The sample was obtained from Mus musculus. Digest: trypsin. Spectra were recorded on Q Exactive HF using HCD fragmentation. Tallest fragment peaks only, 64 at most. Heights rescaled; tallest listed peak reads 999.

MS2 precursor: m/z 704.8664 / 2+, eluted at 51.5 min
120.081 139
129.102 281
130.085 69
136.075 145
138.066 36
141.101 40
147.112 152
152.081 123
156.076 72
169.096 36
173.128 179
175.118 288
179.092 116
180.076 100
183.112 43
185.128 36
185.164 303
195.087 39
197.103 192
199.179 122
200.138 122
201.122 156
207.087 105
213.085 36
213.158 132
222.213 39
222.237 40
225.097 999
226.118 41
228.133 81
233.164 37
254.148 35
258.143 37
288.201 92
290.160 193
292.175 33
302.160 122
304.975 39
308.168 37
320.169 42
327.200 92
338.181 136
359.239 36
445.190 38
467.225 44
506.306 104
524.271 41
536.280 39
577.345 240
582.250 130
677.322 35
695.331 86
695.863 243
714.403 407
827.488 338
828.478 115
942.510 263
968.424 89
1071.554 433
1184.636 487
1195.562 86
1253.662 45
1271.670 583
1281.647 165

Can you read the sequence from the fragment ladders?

In neutral form, the 2+ precursor at m/z 704.8664 has a mass of 1407.718 Da.

y-ion series, C-terminus onward, starting at 19.018 (water plus a proton):
y1 175.118: +156.100 = R
y2 288.201: +113.083 = L/I
y3 359.239: +71.038 = A
y4 506.306: +147.067 = F
y5 577.345: +71.039 = A
y6 714.403: +137.058 = H
y7 827.488: +113.085 = L/I
y8 942.510: +115.022 = D
y9 1071.554: +129.044 = E
y10 1184.636: +113.082 = L/I
y11 1271.670: +87.034 = S
Subtracting the last y ion from MH+: 137.06 = H

In the b series, reading runs from the N-terminus and begins at a proton (1.007):
b2 225.097: +224.090 = a gap that fits H + S (order open)
b3 338.181: +113.084 = L/I
b4 467.225: +129.044 = E
b5 582.250: +115.025 = D
b6 695.331: +113.081 = L/I

The assignment is HSIEDIHAFAIR, and calculation gives its mass as 1407.726 Da. The steps do not tell L from I, so the letters chosen there are not shown by the ladders.

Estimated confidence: very strong, 99%
Peak annotations:
y1	175.118
y2	288.201
y3	359.239
y4	506.306
y5	577.345
y6	714.403
y7	827.488
y8	942.510
y9	1071.554
y9^2	536.280
y10	1184.636
y11	1271.670
b2	225.097
b3	338.181
b4	467.225
b5	582.250
b6	695.331
y11-H2O	1253.662
b2-H2O	207.087
b3-H2O	320.169
b6-H2O	677.322
a2	197.103
p-H2O^2	695.863
int. SI-CO	173.128
int. SI-H2O	183.112
int. AI	185.128
int. SI	201.122
int. SIED	445.190
imm. F	120.081